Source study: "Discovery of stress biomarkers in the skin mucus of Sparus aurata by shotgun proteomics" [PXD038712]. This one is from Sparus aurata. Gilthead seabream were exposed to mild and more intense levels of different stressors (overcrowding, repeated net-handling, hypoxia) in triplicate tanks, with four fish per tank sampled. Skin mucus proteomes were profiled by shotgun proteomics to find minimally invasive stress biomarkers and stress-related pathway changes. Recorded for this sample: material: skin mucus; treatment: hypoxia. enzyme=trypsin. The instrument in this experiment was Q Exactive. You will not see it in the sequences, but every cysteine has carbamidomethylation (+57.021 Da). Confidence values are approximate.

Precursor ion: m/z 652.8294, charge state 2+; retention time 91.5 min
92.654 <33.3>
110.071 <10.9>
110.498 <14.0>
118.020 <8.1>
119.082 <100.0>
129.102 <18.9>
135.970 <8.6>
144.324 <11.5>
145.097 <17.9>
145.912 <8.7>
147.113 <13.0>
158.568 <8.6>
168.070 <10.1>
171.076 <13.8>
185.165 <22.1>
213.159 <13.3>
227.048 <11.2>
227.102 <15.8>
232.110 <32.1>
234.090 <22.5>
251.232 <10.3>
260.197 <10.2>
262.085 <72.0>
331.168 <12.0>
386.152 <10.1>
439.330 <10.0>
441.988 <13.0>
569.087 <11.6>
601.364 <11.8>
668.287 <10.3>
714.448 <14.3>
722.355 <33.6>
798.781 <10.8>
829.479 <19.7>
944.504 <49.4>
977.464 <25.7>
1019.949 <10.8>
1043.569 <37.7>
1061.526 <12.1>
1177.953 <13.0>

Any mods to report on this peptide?
No, nothing to report.

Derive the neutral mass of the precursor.
The m/z less the proton mass (1.00728), all multiplied by 2, is 1303.644 Da.

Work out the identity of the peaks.
b2: 262.085
y8: 944.504
y9: 1043.569
a2: 234.090
y7: 829.479
y1-H2O: 129.102
y6: 714.448
y1: 147.113
y5: 601.364
y2: 260.197

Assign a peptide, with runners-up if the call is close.
TCVDDLNNLLK
Est. probability: 0.99

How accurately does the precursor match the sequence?
That is an error of 0.0 ppm, since the calculated m/z is 652.8294.